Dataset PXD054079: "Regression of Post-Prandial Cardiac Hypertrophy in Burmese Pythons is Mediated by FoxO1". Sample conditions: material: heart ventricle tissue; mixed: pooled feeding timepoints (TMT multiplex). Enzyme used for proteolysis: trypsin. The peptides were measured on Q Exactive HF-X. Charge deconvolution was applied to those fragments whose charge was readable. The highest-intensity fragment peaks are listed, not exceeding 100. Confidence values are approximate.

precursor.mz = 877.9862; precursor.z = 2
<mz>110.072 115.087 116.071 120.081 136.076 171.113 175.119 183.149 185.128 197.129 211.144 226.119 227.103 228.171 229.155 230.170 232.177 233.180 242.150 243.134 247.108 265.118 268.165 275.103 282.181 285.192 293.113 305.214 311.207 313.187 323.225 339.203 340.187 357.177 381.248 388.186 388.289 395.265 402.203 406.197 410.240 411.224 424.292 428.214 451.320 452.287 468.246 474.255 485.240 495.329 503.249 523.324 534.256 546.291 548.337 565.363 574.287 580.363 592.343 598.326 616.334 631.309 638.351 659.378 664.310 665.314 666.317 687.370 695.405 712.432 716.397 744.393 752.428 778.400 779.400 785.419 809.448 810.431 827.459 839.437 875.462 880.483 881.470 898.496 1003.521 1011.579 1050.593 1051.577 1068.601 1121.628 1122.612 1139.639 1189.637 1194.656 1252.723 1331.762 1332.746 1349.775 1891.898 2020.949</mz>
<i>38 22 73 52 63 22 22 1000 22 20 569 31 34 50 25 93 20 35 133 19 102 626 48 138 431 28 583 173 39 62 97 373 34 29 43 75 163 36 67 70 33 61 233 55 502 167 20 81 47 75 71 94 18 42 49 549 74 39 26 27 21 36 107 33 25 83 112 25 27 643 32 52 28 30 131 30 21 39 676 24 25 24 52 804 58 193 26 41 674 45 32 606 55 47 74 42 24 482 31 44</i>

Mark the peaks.
451.320 y1, 565.363 y2, 712.432 y3, 827.459 y4, 898.496 y5, 1011.579 y6, 1068.601 y7, 1139.639 y8, 1252.723 y9, 1349.775 y10, 293.113 b2, 406.197 b3, 503.249 b4, 616.334 b5, 687.370 b6, 744.393 b7, 548.337 y2-NH3, 695.405 y3-NH3, 809.448 y4-H2O, 810.431 y4-NH3, 880.483 y5-H2O, 881.470 y5-NH3, 1050.593 y7-H2O, 1051.577 y7-NH3, 1121.628 y8-H2O, 1122.612 y8-NH3, 1331.762 y10-H2O, 1332.746 y10-NH3, 275.103 b2-H2O, 388.186 b3-H2O, 485.240 b4-H2O, 598.326 b5-H2O, 265.118 a2, 659.378 a6, 716.397 a7, 171.113 internal GL, 183.149 internal LP-CO, 185.128 internal IA, 211.144 internal LP, 242.150 internal IAG, 282.181 internal PIA, 313.187 internal AGLA, 339.203 internal PIAG, 357.177 internal GLAD, 395.265 internal LPIA, 452.287 internal PIAGL, 523.324 internal PIAGLA, 120.081 imm F, 136.076 imm Y, 305.214 whole tag

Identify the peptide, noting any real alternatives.
#1 EYLPIAGLADFNK[TMTpro], high

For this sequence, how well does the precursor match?
That is an error of +0.2 ppm, since the calculated m/z is 877.9860.

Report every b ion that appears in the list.
b2, b3, b4, b5, b6 and b7.

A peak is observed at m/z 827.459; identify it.
The ion y4 gives the peak at m/z 827.459; it corresponds to the last 4 residues (DFNK), charge 1+.